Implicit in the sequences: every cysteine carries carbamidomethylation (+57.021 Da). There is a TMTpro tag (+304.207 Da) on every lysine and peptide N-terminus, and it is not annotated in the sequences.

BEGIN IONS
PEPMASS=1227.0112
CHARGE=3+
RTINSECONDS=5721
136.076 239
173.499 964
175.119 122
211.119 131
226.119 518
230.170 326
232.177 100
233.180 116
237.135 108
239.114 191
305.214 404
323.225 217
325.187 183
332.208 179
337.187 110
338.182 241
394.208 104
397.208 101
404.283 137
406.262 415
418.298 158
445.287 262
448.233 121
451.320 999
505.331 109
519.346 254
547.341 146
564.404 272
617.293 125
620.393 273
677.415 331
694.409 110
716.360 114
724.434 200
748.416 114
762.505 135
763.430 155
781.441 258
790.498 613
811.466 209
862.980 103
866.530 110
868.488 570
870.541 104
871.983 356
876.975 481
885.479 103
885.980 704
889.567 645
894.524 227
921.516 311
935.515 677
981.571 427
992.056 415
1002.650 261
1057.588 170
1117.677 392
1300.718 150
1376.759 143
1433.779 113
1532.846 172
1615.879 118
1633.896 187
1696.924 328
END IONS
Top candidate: TLTGIVIDSGDGVTHVIPVAEGYVIGSCIK (confidence 0.99)
Elemental formula: C152[13C]14H274N36[15N]4O50S
Monoisotopic mass: 3678.0199 Da
Matched intensity: 64%
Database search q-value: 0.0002
Source protein: Actin related protein 3B (Actr3b, A0ABK0LJX9)
Organism: Rattus norvegicus
Measured neutral mass: 3678.012 Da
Peak annotations:
y1+	451.320
b15++	885.980
b16++	935.515
b6+	889.567
b5+	790.498
y5+	868.488
b15-H2O++	876.975
y6+	981.571
b1+	406.262
b17++	992.056
whole tag	305.214
b8+	1117.677
b4+	677.415
y13+	1696.924
b3+	620.393
y2+	564.404
b7+	1002.650
b2+	519.346
int(VTH)	338.182
Imm-Y	136.076
y4+	811.466
y3+	724.434
int(TH)	239.114
b14+	1633.896
b13+	1532.846
y9+	1300.718
b11+	1376.759
a5+	762.505
int(TH-CO)	211.119
int(PVAEGY)	617.293
b14-H2O+	1615.879
b12+	1433.779
int(HV)	237.135
int(PVAE)	397.208

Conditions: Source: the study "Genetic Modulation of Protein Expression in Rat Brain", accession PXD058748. Biological source: Rattus norvegicus. The sample: material: whole brain. The digestion used trypsin. Acquisition: HCD on Orbitrap Fusion.